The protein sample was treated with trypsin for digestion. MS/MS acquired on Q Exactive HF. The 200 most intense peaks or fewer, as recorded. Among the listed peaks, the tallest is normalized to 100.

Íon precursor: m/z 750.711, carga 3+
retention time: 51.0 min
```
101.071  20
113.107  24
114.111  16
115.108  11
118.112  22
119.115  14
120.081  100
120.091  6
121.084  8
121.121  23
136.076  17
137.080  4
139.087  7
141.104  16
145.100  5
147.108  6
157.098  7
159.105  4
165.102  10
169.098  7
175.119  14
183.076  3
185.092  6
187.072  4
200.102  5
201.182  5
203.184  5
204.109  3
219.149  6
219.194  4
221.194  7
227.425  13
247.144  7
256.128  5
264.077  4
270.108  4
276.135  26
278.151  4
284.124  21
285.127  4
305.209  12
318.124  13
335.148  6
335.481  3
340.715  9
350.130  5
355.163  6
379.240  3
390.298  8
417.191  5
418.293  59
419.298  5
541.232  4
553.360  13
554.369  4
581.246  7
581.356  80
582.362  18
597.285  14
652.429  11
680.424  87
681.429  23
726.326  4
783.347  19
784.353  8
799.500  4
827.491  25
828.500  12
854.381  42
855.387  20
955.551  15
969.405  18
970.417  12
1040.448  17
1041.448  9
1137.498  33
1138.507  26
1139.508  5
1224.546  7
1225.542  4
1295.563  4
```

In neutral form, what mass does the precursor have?
(m/z − 1.00728) × 3 = 2249.111 Da.

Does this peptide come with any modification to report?
Yes, it bears an iTRAQ 8-plex tag on the N-terminus and carbamidomethylation on C16.

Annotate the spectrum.
m/z 175.12: y1 +R
m/z 335.15: y2 +C[Carbamidomethyl]
m/z 597.29: y4 +YV
m/z 726.33: y5 +E
m/z 783.35: y6 +G
m/z 854.38: y7 +A
m/z 969.41: y8 +D
m/z 1040.45: y9 +A
m/z 1137.50: y10 +P
m/z 1224.55: y11 +S
m/z 1295.56: y12 +A
m/z 418.29: b1 +[iTRAQ8plex]-L
m/z 581.36: b2 +Y
m/z 680.42: b3 +V
m/z 827.49: b4 +F
m/z 955.55: b5 +Q
m/z 318.12: y2-NH3
m/z 417.19: y3-NH3
m/z 390.30: a1
m/z 553.36: a2
m/z 652.43: a3
m/z 799.50: a4
m/z 157.10: internal SP-CO
m/z 169.10: internal PA
m/z 185.09: internal SP
m/z 187.07: internal AD
m/z 200.10: internal QA
m/z 219.15: internal VF-CO
m/z 247.14: internal VF
m/z 256.13: internal ASP
m/z 276.14: internal FQ
m/z 284.12: internal PAD
m/z 101.07: immonium Q
m/z 136.08: immonium Y
m/z 305.21: tag ion
m/z 113.11: reporter
m/z 114.11: reporter
m/z 115.11: reporter
m/z 118.11: reporter
m/z 119.12: reporter
m/z 121.12: reporter
m/z 137.08: immonium Y 13C
m/z 285.13: internal PAD 13C
m/z 419.30: b1 13C
m/z 582.36: b2 13C
m/z 681.43: b3 13C
m/z 784.35: y6 13C
m/z 828.50: b4 13C
m/z 855.39: y7 13C
m/z 970.42: y8 13C
m/z 1041.45: y9 13C
m/z 1138.51: y10 13C
m/z 1139.51: y10 13C2
m/z 1225.54: y11 13C

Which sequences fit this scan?
[iTRAQ8plex]-LYVFQASPADAGEYVC[Carbamidomethyl]R (99%)